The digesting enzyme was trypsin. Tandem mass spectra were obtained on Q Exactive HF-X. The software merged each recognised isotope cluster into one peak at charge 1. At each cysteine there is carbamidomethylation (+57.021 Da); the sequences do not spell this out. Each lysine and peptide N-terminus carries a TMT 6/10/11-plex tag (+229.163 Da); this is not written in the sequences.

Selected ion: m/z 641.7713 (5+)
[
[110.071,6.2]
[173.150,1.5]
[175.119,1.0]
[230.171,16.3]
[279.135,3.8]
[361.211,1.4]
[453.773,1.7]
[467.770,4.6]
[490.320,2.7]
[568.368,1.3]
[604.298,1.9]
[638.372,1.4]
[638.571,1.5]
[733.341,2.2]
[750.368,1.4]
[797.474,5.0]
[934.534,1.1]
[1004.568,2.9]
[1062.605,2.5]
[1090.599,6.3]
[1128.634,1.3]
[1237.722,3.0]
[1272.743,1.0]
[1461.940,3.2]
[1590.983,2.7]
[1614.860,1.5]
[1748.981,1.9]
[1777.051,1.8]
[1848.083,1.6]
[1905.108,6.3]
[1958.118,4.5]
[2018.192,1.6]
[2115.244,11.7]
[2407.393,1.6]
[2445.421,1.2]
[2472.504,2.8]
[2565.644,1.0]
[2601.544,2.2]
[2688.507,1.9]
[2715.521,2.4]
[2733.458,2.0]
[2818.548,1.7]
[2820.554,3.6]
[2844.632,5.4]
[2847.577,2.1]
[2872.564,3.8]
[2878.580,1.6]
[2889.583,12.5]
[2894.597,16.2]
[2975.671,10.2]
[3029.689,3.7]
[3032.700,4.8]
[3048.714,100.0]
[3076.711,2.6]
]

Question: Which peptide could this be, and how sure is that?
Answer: MGGEEKPIGAGEEKQKEGGK (very strong, 99%)

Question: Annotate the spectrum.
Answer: 490.320 -> y3 +GGK, 1461.940 -> y7, 1590.983 -> y8 +E, 1777.051 -> y10 +GE, 1848.083 -> y11 +A, 1905.108 -> y12 +G, 2018.192 -> y13 +I, 2115.244 -> y14 +P, 2472.504 -> y15 +K, 2601.544 -> y16 +E, 2844.632 -> y19 +GGE, 361.211 -> b1 +M, 604.298 -> b4 +GGE, 733.341 -> b5 +E, 1090.599 -> b6 +K, 1614.860 -> b12, 2715.521 -> b17, 1062.605 -> a6, 638.372 -> p-NH3^5, 230.171 -> tag ion, 638.571 -> p-NH3^5 13C

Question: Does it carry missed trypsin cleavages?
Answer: The number of missed sites is 2: after K14 and K16.

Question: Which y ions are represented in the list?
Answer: y3, y7, y8, y10, y11, y12, y13, y14, y15, y16 and y19.

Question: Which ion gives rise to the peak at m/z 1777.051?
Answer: Assignment for m/z 1777.051: y10, i.e. the last 10 residues (GEEKQKEGGK), charge 1+.